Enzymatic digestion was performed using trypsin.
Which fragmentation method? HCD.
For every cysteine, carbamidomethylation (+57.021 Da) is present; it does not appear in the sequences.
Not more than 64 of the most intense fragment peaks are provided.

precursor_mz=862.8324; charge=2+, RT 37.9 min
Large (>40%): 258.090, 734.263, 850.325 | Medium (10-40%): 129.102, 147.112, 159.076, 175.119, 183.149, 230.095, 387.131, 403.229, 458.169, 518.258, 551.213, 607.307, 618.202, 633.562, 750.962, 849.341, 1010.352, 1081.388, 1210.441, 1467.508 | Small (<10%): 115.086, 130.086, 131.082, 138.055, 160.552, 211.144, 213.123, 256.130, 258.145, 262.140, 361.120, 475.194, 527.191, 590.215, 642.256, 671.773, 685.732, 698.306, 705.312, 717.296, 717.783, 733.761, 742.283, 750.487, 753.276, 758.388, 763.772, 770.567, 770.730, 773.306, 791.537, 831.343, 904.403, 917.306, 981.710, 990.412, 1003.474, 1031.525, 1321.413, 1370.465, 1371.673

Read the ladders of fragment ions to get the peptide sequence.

The 2+ precursor at m/z 862.8324 corresponds to a neutral mass of 1723.650 Da.

y series, reading in from the C-terminus, initial value water plus a proton (19.018):
y1 147.112: +128.094 = K
y2 262.140: +115.028 = D
y4 551.213: +289.073 = a mass that would fit C(+57.02) + E
y6 753.276: +202.063 = a mass that would fit A + M, or D + S
y7 850.325: +97.049 = P
y8 1010.352: +160.027 = C(+57.02)
y9 1081.388: +71.036 = A
y10 1210.441: +129.053 = E
y11 1370.465: +160.024 = C(+57.02)
y12 1467.508: +97.043 = P
Taking the last y ion from MH+ leaves 257.15 = a mass that would fit E + K, or R + T

b fragments, read from the N-terminus, starting with one proton (1.007):
b2 159.076: +158.069 = a mass that would fit A + S, or G + T
b3 258.145: +99.069 = V

Partial sequence: <gap 158.069>VPCEACP<gap 202.063><gap 289.073>DK.

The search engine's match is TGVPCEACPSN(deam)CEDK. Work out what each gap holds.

158.069 = TG (calculated 158.069)
202.063 = SN(deam) (calculated 202.059)
289.073 = C(cam)E (calculated 289.073)
Peptide mass: 1723.649 Da (calculated).

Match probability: 99%
Fragment annotation: 129.10 (y1-H2O), 130.09 (y1-NH3), 131.08 (a2), 147.11 (y1), 159.08 (b2), 230.10 (PC-CO internal), 258.09 (PC internal), 258.15 (b3), 262.14 (y2), 361.12 (CEA internal), 387.13 (PCE internal), 458.17 (PCEA internal), 551.21 (y4), 618.20 (PCEAC internal), 685.73 (y11++), 734.26 (y12++), 753.28 (y6), 850.33 (y7), 1010.35 (y8), 1081.39 (y9), 1210.44 (y10), 1370.47 (y11), 1467.51 (y12)